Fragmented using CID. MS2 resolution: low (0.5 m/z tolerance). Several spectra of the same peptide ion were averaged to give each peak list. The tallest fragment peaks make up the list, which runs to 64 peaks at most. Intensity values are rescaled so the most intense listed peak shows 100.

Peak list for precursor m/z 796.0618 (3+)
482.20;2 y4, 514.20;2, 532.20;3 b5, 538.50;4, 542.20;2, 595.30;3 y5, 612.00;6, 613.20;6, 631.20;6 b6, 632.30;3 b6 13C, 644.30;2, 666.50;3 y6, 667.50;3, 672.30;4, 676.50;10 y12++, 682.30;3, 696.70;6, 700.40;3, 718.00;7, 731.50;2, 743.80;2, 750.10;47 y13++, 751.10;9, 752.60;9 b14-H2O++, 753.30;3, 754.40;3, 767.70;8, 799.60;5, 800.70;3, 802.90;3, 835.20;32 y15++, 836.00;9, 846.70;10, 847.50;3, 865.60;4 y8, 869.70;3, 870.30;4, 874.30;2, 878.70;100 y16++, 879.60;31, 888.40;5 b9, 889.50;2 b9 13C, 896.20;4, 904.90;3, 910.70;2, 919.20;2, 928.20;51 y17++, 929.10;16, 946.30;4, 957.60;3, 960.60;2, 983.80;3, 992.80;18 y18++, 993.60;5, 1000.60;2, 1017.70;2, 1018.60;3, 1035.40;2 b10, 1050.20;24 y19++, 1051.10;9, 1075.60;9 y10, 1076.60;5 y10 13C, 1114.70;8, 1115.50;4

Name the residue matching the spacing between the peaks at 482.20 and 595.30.
With a residue mass of 113.08, leucine or isoleucine (L/I) matches the gap of 113.10.

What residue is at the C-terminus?
That is arginine (R).

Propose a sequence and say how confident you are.
#1 ASEDEVSAVFEM[+15.9949]PLAQALHLGR - very high

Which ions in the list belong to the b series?
b5, b6, b9 and b10.

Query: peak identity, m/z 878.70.
Peak at m/z 878.70, assigned y16++: the last 16 residues (SAVFEMPLAQALHLGR), charge 2+.

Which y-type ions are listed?
y4, y5, y6, y8, y10, y12, y13, y15, y16, y17, y18 and y19.